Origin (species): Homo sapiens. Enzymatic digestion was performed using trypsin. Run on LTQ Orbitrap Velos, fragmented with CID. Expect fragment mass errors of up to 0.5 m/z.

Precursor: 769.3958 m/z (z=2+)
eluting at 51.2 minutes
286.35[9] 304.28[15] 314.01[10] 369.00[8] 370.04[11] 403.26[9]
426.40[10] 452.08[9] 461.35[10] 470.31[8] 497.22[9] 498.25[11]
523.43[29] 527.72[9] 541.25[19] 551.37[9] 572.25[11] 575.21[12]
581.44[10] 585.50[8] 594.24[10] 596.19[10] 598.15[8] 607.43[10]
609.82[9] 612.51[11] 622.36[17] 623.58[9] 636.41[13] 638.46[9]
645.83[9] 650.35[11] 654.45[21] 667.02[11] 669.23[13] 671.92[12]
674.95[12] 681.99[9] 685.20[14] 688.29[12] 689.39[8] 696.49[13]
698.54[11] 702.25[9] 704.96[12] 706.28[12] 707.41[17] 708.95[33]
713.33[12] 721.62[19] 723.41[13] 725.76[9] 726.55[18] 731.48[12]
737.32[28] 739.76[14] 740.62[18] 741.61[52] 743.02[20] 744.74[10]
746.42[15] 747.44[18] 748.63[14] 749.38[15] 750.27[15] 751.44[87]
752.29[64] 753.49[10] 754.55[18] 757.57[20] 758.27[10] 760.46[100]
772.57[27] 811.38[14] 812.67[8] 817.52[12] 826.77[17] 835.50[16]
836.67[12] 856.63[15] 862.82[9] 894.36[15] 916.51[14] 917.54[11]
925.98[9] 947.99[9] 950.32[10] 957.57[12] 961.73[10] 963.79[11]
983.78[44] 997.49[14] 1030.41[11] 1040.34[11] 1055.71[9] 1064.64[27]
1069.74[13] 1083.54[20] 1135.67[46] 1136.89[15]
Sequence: [Acetyl]-FNVATQNVSTLSSK
Match confidence: probable
Close rivals: -
Molecular formula: C66H108N18O24; Monoisotopic mass: 1536.7784 Da; Cleavages seen: 5 of 13; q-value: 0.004; Species: Homo sapiens; Measured neutral mass: 1536.777 Da
What each peak is: 622.36 [y6], 835.50 [y8], 1064.64 [y10], 1135.67 [y11], 304.28 [b2], 403.26 [b3], 916.51 [b8], 817.52 [b7 or y8-18], 760.46 [precursor-18^2]